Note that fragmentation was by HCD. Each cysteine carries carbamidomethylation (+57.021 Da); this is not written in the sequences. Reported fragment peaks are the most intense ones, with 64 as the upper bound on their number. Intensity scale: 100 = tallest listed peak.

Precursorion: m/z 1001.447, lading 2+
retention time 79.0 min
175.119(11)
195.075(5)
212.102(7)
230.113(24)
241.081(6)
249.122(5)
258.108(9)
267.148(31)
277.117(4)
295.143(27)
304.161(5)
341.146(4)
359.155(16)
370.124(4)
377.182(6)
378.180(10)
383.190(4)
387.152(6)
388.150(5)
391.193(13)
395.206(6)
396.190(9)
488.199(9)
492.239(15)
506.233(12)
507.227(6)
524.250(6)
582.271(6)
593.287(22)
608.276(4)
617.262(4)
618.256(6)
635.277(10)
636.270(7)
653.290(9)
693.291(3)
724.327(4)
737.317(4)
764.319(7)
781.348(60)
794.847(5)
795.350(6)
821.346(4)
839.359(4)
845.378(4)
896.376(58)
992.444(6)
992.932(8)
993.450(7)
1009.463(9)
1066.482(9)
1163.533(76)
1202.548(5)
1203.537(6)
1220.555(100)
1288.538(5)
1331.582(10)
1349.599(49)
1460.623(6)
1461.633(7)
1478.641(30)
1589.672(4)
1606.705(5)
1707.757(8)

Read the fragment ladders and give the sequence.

The precursor appears at m/z 1001.447 with charge 2+; its neutral mass is 2000.879 Da.

We read the y series from the C-terminus, starting from water plus a proton (19.018):
y1 175.119: +156.101 = R
y2 304.161: +129.042 = E
y3 391.193: +87.032 = S
y4 492.239: +101.046 = T
y5 593.287: +101.048 = T
y6 724.327: +131.040 = M
y7 781.348: +57.021 = G
y8 896.376: +115.028 = D
y9 1009.463: +113.087 = L/I
y10 1066.482: +57.019 = G
y11 1163.533: +97.051 = P
y12 1220.555: +57.022 = G
y13 1349.599: +129.044 = E
y14 1478.641: +129.042 = E
y15 1606.705: +128.064 = Q
y16 1707.757: +101.052 = T
Intact peptide (MH+) less the final y ion: 294.13 = a gap consistent with F + F

b fragments, read from the N-terminus, starting with one proton (1.007):
b2 295.143: +294.136 = a gap consistent with F + F
b3 396.190: +101.047 = T
b4 524.250: +128.060 = Q
b5 653.290: +129.040 = E
b? 839.359: +186.069 = possibly W, or A + D, or E + G

These singly charged ions give only part of the sequence: <294.136>TQEEGPGLDGMTTSER. L is written for L/I.

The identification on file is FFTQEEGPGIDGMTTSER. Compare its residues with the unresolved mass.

294.136 = FF (calculated 294.137)
The peptide's calculated mass is 2000.879 Da.

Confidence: almost certain, 99%
What each peak is: 175.12 -> y1+; 212.10 -> internal GPG; 230.11 -> internal TQ; 249.12 -> internal FT; 258.11 -> internal QE; 267.15 -> a2+; 295.14 -> b2+; 304.16 -> y2+; 341.15 -> internal EGPG; 359.16 -> internal TQE; 377.18 -> internal FTQ; 378.18 -> b3-H2O+; 383.19 -> internal PGID; 387.15 -> internal QEE; 391.19 -> y3+; 396.19 -> b3+; 488.20 -> internal TQEE; 492.24 -> y4+; 507.23 -> b4-NH3+; 524.25 -> b4+; 582.27 -> y11++; 593.29 -> y5+; 635.28 -> b5-H2O+; 636.27 -> b5-NH3+; 653.29 -> b5+; 724.33 -> y6+; 764.32 -> b6-H2O+; 781.35 -> y7+; 794.85 -> y15-H2O++; 795.35 -> y15-H2O++ iso1; 821.35 -> b7-H2O+; 839.36 -> b7+; 845.38 -> y16-H2O++; 896.38 -> y8+; 992.44 -> parent-H2O++; 992.93 -> parent-NH3++; 1009.46 -> y9+; 1066.48 -> y10+; 1163.53 -> y11+; 1202.55 -> y12-H2O+; 1203.54 -> b11-H2O+; 1220.56 -> y12+; 1331.58 -> y13-H2O+; 1349.60 -> y13+; 1460.62 -> y14-H2O+; 1461.63 -> y14-H2O+ iso1; 1478.64 -> y14+; 1589.67 -> y15-NH3+; 1606.71 -> y15+; 1707.76 -> y16+